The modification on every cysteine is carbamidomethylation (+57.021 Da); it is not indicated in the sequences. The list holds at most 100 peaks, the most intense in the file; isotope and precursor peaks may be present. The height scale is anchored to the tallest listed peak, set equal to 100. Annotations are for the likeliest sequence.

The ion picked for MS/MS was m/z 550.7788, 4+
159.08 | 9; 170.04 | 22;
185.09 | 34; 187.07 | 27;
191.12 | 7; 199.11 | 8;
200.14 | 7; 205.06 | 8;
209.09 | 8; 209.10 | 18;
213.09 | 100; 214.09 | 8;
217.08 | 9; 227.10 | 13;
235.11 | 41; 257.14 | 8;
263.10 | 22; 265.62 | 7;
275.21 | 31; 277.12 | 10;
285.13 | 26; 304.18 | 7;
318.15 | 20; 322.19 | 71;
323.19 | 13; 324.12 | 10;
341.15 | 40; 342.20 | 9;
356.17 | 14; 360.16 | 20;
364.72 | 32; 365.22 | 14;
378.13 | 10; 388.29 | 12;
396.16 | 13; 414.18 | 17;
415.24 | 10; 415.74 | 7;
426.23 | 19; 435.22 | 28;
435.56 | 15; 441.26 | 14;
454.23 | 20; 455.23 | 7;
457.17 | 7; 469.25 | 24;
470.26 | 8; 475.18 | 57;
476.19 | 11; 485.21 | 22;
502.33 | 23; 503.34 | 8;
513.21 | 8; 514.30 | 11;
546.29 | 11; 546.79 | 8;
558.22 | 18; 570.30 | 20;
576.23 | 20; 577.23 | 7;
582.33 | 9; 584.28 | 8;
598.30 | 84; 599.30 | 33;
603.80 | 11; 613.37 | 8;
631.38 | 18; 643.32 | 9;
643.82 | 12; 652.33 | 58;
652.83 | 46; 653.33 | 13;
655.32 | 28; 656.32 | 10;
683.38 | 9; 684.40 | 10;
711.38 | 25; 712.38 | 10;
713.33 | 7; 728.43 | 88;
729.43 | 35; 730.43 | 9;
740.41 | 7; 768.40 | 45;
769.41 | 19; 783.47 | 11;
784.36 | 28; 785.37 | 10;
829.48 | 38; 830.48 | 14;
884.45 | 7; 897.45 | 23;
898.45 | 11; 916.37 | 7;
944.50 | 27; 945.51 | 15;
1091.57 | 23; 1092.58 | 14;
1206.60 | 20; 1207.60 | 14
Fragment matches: y2 (275.21), y3 (388.29), y4 (502.33), y5 (631.38), y6 (728.43), y6²⁺ (364.72), y7 (829.48), y7²⁺ (415.24), y8 (944.50), y9 (1091.57), y9²⁺ (546.29), y10 (1206.60), y10²⁺ (603.80), y11²⁺ (652.33), y11³⁺ (435.22), b3 (322.19), b4 (469.25), b5 (598.30), b6 (711.38), b7 (768.40), b8 (897.45), y5-H2O (613.37), y11-H2O²⁺ (643.32), b3-H2O (304.18), a4 (441.26), a5 (570.30), a6 (683.38), a7 (740.41), int GE-CO (159.08), int PD-CO (185.09), int GE (187.07), int TP (199.11), int EP-H2O (209.09), int AH (209.10), int PD (213.09), int DT (217.08), int EP (227.10), int DF-CO (235.11), int HF-CO (257.14), int DF (263.10), int FE (277.12), int HF (285.13), int PEN (341.15), int AHF (356.17), int PDF (360.16), int DFD (378.13), int HFE-H2O (396.16), int HFE (414.18), int PENI (454.23), int PDFD (475.18), int AHFE (485.21), int PDFDT (576.23), int PENIK (582.33), int PD M+1 (214.09), b3 M+1 (323.19), y6²⁺ M+1 (365.22), y7²⁺ M+1 (415.74), y11³⁺ M+1 (435.56), int PENI M+1 (455.23), b4 M+1 (470.26), int PDFD M+1 (476.19), y4 M+1 (503.34), y9²⁺ M+1 (546.79), int PDFDT M+1 (577.23), b5 M+1 (599.30), y11-H2O²⁺ M+1 (643.82), y11²⁺ M+1 (652.83), y11²⁺ M+2 (653.33), b6 M+1 (712.38), y6 M+1 (729.43), y6 M+2 (730.43), b7 M+1 (769.41), y7 M+1 (830.48), b8 M+1 (898.45), y8 M+1 (945.51), y9 M+1 (1092.58), y10 M+1 (1207.60)
What it could be:
  IAHFEIGEPDFDTPENIKK: 0.99
Calculated monoisotopic mass: 2199.0848 Da
Mass error: +0.6 ppm
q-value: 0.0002
Neutral mass: 2199.086 Da
Residues whose order the peaks leave open: I1-H3
Another precursor seems to contribute: M[+15.9949]GIVGLPNVGK (2+, m/z 550.81): b2 (205.06), b3 (318.15), y5 (514.30), y7 (684.40), y8 (783.47)

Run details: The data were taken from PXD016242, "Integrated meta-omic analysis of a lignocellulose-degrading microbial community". Proteolysis: trypsin. The mass spectrometer used was Q Exactive, with HCD as the fragmentation method.